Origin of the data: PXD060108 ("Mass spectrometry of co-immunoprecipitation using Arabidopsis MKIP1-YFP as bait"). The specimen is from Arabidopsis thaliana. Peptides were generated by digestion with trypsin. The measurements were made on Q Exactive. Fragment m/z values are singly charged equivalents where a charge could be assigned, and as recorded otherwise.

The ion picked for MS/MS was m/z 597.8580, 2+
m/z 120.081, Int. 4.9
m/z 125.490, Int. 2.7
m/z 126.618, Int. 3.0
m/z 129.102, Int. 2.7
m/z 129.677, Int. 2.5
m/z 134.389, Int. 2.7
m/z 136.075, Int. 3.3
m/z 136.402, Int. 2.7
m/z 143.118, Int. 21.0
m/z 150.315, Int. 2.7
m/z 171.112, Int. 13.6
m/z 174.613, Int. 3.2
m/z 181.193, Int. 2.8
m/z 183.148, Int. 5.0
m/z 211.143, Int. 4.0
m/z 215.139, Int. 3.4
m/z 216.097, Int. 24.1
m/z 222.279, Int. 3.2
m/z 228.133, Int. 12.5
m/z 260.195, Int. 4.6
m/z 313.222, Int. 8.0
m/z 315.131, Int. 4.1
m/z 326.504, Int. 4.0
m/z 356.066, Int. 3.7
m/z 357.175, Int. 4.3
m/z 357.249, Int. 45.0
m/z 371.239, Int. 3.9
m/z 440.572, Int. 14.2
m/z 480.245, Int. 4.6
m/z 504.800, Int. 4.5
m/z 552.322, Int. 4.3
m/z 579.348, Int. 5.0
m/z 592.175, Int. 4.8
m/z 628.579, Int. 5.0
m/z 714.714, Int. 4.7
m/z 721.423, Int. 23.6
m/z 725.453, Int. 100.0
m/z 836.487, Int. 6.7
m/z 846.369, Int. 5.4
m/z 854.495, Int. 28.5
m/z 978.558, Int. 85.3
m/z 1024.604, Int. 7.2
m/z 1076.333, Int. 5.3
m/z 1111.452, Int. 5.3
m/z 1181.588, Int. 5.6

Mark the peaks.
260.195 [y2 +IK]; 357.249 [y3 +P]; 725.453 [y7]; 854.495 [y8 +E]; 1024.604 [y10 +GL]; 171.112 [b2 +GL]; 228.133 [b3 +G]; 129.102 [y1-H2O]; 836.487 [y8-H2O]; 143.118 [a2]; 183.148 [internal-IP-CO]; 211.143 [internal-IP]; 579.348 [internal-PTGIPI]

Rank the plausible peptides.
GLGLEPTGIPIK
P(correct): 0.99

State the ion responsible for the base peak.
m/z 725.453 is y7: the last 7 residues (PTGIPIK), charge 1+.

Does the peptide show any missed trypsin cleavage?
No site was missed.

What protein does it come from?
RuvB-like protein 1 (RIN1, Q9FMR9), residues 26 to 37; the same sequence is also encoded elsewhere (other genes: 1).

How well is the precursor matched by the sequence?
Theoretical m/z 597.8583; mass error -0.4 ppm.